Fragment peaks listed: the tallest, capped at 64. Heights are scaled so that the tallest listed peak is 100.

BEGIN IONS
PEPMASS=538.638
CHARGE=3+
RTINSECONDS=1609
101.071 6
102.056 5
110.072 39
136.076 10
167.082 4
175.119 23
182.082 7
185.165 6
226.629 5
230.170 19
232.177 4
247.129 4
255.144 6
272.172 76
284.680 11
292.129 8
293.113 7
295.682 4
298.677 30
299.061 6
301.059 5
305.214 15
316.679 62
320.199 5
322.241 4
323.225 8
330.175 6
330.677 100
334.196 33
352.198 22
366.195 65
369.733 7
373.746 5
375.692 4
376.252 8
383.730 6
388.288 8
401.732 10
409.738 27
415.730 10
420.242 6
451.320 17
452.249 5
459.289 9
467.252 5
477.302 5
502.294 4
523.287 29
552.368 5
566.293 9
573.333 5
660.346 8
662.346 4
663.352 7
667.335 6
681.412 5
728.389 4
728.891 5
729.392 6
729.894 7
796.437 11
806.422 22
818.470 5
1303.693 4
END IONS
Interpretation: [TMTpro]-REIDDETK[TMTpro] (0.90)
Monoisotopic mass: 1612.8917 Da
Matched intensity: 12%
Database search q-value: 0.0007
Precursor neutral mass: 1612.892 Da
Order not shown by the fragments: R1-E2, I3-D4
Explained peaks: y1 +K[TMTpro] at 451.320; y2 +T at 552.368; y3 +E at 681.412; y4 +D at 796.437; b2²⁺ +[TMTpro]-RE at 295.682; b4 +ID at 818.470; b4²⁺ at 409.738; b5²⁺ +D at 467.252; b2-NH3 at 573.333; imm. E at 102.056; cleaved tag at 305.214

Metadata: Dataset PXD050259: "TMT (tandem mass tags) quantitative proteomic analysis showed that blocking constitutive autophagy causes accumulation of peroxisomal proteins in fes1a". This sample is of Arabidopsis thaliana origin. Experimental condition: material: seedlings; medium: MS solid medium. Proteins were subjected to digestion with trypsin. Instrument used: Q Exactive HF. Fragmentation used: HCD.